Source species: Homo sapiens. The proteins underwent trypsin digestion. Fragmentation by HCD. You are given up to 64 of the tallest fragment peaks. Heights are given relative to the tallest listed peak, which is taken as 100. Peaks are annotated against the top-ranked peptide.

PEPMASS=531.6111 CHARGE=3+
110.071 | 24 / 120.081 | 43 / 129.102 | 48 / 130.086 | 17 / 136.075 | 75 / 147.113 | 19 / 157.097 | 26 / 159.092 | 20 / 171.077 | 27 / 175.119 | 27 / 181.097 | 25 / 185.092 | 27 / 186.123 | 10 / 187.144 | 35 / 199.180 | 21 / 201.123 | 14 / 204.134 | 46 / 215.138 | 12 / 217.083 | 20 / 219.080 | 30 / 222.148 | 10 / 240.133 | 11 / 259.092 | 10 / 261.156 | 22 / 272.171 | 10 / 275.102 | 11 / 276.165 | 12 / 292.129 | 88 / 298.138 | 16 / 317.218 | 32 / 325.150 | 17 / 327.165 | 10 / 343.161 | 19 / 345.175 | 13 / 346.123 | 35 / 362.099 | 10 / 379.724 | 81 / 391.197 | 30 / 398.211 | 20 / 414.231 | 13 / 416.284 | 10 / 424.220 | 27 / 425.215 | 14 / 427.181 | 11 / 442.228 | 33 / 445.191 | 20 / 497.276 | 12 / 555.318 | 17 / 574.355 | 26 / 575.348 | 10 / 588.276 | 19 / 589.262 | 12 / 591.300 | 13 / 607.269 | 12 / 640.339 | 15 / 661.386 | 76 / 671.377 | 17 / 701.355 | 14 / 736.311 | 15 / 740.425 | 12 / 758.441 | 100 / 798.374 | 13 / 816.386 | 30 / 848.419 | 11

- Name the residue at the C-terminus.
  K (lysine).

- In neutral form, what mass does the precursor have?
  By the relation M = (m/z − 1.00728) × 3, M is 1591.811 Da.

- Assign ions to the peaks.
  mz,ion
147.113,y1 +K
204.134,y2 +G
317.218,y3 +I
416.284,y4 +V
574.355,y6 +GT
661.386,y7 +S
758.441,y8 +P
379.724,y8^2+
292.129,b2 +YQ
391.197,b3 +V
607.269,b5 +SE
736.311,b6 +E
129.102,y1-18
130.086,y1-17
186.123,y2-18
740.425,y8-18
275.102,b2-17
589.262,b5-18
157.097,int PS-28
185.092,int PS
201.123,int TV
217.083,int SE
259.092,int EE
343.161,int PSGT
345.175,int SGTV
346.123,int SEE
442.228,int PSGTV
445.191,int VSEE
136.075,imm Y

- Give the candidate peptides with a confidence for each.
  YQVSEEVPSGTVIGK (firm)

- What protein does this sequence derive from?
  Protocadherin-12 (PCDH12, Q9NPG4), residues 34 to 48.

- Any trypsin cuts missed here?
  Missed cleavages: none.